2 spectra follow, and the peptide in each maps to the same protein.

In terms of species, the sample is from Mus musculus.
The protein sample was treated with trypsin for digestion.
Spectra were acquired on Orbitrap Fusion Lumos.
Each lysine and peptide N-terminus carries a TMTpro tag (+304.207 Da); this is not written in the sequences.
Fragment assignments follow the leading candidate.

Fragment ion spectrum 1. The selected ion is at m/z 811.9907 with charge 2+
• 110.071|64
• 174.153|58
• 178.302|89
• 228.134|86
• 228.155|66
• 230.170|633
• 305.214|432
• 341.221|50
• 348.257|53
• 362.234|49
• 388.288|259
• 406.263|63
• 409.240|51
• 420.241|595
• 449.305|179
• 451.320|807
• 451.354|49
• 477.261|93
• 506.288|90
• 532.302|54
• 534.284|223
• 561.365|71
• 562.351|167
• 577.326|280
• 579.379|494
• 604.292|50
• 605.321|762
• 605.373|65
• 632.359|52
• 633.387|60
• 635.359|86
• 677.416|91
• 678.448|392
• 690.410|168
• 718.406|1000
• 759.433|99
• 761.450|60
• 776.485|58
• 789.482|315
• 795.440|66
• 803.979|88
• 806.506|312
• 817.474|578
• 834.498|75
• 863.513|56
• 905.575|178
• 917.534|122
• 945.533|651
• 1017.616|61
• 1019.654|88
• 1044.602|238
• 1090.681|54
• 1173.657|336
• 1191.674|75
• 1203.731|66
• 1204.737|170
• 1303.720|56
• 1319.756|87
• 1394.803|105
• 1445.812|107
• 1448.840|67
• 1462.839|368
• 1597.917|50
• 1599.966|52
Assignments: 718.406 b5 | 451.320 y1 | 605.321 b4 | 945.533 b7 | 420.241 b1 | 817.474 b6 | 579.379 y2 | 305.214 whole tag | 678.448 y3 | 789.482 y4-NH3 | 806.506 y4 | 577.326 a4 | 1044.602 b8 | 534.284 b3 | 905.575 y5 | 690.410 a5 | 562.351 y2-NH3 | 917.534 a7 | 477.261 b2 | 506.288 a3 | 228.134 int VQ | 561.365 y2-H2O | 1203.731 y9 | 341.221 int LVQ
Leading candidate: DGGALVQVQK, probability 99%

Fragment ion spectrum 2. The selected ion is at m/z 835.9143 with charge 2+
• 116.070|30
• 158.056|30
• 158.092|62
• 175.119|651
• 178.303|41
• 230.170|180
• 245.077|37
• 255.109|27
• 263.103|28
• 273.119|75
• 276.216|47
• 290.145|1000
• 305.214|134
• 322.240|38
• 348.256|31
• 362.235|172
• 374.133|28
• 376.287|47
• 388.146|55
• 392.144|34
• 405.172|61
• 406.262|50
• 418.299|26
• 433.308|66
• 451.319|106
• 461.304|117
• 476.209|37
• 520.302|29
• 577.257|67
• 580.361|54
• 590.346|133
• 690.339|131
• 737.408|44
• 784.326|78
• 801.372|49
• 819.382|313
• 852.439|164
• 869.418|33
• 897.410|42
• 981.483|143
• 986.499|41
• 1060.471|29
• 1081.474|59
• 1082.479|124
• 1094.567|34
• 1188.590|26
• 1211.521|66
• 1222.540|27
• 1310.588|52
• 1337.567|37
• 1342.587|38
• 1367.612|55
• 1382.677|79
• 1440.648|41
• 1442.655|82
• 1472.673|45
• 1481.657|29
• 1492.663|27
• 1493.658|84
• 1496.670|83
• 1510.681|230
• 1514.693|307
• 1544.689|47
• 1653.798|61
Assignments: 290.145 y2 | 175.119 y1 | 819.382 y7 | 362.235 b1 | 852.439 b5 | 981.483 b6 | 305.214 whole tag | 590.346 b3 | 690.339 y6 | 461.304 b2 | 273.119 y2-NH3 | 577.257 y5 | 433.308 a2 | 158.092 y1-NH3 | 405.172 y3 | 1081.474 y9 | 388.146 y3-NH3 | 801.372 y7-H2O | 737.408 b4 | 476.209 y4 | 245.077 int DE | 1094.567 b7 | 392.144 int EFD | 374.133 int EFD-H2O | 263.103 int FD
Leading candidate: GVEFDEITADDR, probability 99%

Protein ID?
Fatty acid-binding protein, adipocyte (Fabp4, P04117).

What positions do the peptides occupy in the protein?
GVEFDEITADDR (68-79), DGGALVQVQK (88-97).

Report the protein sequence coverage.
That is 22 of 132 residues, so 17%.